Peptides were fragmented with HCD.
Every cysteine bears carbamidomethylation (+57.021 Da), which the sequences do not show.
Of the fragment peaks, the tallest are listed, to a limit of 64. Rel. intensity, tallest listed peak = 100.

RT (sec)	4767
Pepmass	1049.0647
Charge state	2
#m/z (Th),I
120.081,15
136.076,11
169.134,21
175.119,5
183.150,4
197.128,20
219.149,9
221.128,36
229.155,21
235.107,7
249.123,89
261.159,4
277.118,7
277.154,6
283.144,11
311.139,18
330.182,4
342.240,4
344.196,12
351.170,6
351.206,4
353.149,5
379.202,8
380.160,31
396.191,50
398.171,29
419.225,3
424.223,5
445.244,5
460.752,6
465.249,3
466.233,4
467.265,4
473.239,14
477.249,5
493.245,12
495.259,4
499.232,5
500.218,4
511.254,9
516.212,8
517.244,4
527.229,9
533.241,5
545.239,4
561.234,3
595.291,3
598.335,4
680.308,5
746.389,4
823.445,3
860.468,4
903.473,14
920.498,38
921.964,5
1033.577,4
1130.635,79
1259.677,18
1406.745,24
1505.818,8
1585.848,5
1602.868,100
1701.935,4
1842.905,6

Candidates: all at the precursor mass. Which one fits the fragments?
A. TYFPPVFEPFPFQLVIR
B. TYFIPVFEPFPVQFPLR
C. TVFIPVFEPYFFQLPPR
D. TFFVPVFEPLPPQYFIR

Answer: D (TFFVPVFEPLPPQYFIR). Matched fragment ions of the b and y series: 1 for A, 1 for B, 1 for C and 14 for D.

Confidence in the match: firm, 99%
Peak annotations:
* 175.119 = y1+
* 598.335 = y4+
* 823.445 = y6+
* 920.498 = y7+
* 1033.577 = y8+
* 1130.635 = y9+
* 1259.677 = y10+
* 1406.745 = y11+
* 1505.818 = y12+
* 1602.868 = y13+
* 1701.935 = y14+
* 249.123 = b2+
* 396.191 = b3+
* 495.259 = b4+
* 903.473 = y7-NH3+
* 1585.848 = y13-NH3+
* 477.249 = b4-H2O+
* 221.128 = a2+
* 467.265 = a4+
* 169.134 = internal VP-CO
* 197.128 = internal VP
* 261.159 = internal FI
* 277.118 = internal FE
* 283.144 = internal YF-CO
* 311.139 = internal YF
* 344.196 = internal FVP
* 424.223 = internal YFI
* 473.239 = internal PVFE
* 746.389 = internal PPQYFI
* 120.081 = imm F
* 136.076 = imm Y